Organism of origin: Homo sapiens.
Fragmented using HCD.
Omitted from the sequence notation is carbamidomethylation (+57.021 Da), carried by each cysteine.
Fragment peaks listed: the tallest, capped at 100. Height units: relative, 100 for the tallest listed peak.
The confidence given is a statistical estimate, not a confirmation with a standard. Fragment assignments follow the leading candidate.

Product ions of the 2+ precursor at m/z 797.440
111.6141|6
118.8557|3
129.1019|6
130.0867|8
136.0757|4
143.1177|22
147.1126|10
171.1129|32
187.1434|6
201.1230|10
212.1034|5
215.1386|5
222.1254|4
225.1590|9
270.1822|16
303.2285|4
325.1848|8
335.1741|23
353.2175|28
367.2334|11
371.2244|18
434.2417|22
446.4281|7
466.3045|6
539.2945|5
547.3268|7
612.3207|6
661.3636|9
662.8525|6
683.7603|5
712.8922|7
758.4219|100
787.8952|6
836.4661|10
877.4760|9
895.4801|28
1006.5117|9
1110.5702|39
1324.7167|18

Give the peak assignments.
147.1126  y1
335.1741  y3
434.2417  y4
547.3268  y5
661.3636  y6
758.4219  y7
895.4801  y8
1110.5702  y10
1324.7167  y12
662.8525  y12²⁺
171.1129  b2
270.1822  b3
371.2244  b4
836.4661  b8
129.1019  y1-H2O
130.0867  y1-NH3
1006.5117  y9-NH3
353.2175  b4-H2O
466.3045  b5-H2O
143.1177  a2
187.1434  internal TL-CO
201.1230  internal VT
212.1034  internal PN
215.1386  internal TL
325.1848  internal PNI
612.3207  internal PNIVGM

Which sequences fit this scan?
1. AVVTLSQHPNIVGMK, probability 99%

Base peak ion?
That's y7 at m/z 758.4219, in other words the last 7 residues (PNIVGMK), charge 1+.

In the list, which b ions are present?
b2, b3, b4 and b8.

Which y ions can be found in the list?
y1, y3, y4, y5, y6, y7, y8, y10 and y12.